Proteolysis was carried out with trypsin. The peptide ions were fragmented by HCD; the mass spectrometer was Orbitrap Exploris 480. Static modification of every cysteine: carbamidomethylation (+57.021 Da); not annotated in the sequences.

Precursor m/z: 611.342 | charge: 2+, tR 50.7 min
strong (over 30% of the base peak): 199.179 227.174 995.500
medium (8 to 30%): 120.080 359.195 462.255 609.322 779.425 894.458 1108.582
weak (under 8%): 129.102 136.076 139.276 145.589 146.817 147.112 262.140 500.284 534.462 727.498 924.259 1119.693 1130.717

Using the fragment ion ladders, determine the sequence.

The 2+ precursor ion, m/z 611.342, has neutral mass 1220.669 Da.

y series, reading in from the C-terminus, initial value water plus a proton (19.018):
y1 147.112: +128.094 = K
y2 262.140: +115.028 = D
y4 462.255: +200.115 = possibly L/I + S, or T + V (order not shown)
y5 609.322: +147.067 = F
y7 779.425: +170.103 = possibly A + V, or G + L/I (order not shown)
y8 894.458: +115.033 = D
y9 995.500: +101.042 = T
y10 1108.582: +113.082 = L/I
From the final y ion to the full peptide (MH+): 113.09 = L/I

Partial sequence: LLTD(170.103 Da)F(200.115 Da)DK. L = Leu or Ile.

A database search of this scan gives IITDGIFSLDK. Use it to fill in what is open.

170.103: GI, 170.106 by calculation
200.115: SL, 200.116 by calculation
Total: 1220.665 Da calculated, 1220.669 Da from the precursor.

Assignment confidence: 0.99
Ions assigned: 120.080 [immonium F], 129.102 [y1-H2O], 147.112 [y1], 199.179 [a2], 227.174 [b2], 262.140 [y2], 462.255 [y4], 609.322 [y5], 779.425 [y7], 894.458 [y8], 995.500 [y9], 1108.582 [y10]